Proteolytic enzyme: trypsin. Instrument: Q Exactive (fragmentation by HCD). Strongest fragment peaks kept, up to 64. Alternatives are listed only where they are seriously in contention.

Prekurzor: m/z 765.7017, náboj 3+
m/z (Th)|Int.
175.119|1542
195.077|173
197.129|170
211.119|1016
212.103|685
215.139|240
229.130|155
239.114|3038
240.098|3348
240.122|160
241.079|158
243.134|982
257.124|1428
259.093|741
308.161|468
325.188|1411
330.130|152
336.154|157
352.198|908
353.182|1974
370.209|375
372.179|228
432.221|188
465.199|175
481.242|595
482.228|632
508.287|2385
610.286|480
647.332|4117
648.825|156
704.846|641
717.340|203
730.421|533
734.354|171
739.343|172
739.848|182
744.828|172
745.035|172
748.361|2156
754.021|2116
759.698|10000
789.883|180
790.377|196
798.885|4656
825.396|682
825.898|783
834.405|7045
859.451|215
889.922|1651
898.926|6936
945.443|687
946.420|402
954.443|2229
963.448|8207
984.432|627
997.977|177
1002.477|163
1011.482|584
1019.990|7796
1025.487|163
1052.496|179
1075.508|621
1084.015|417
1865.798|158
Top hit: QQIEEATSDYDREK[Carbamidomethyl]LQER 70%
Precursor neutral mass: 2294.083 Da
Labelled peaks: 175.119 y1 | 215.139 int IE-28 | 229.130 a2 | 239.114 b2-18 | 240.098 b2-17 | 243.134 int IE | 257.124 b2 | 259.093 int EE | 330.130 int EEA | 352.198 b3-18 | 353.182 b3-17 | 370.209 b3 | 372.179 int IEE | 432.221 y3 | 481.242 b4-18 | 482.228 b4-17 | 508.287 y7^2 | 610.286 b5-18 | 647.332 y9^2 | 704.846 y10^2 | 730.421 y5 | 739.848 y11-17^2 | 748.361 y11^2 | 759.698 precursor-18^3 | 789.883 y12-18^2 | 790.377 y12-17^2 | 798.885 y12^2 | 825.396 y13-18^2 | 825.898 y13-17^2 | 834.405 y13^2 | 889.922 y14-18^2 | 898.926 y14^2 | 954.443 y15-18^2 | 963.448 y15^2 | 984.432 b9-18 | 1011.482 y16-17^2 | 1019.990 y16^2 | 1075.508 y17-17^2 | 1084.015 y17^2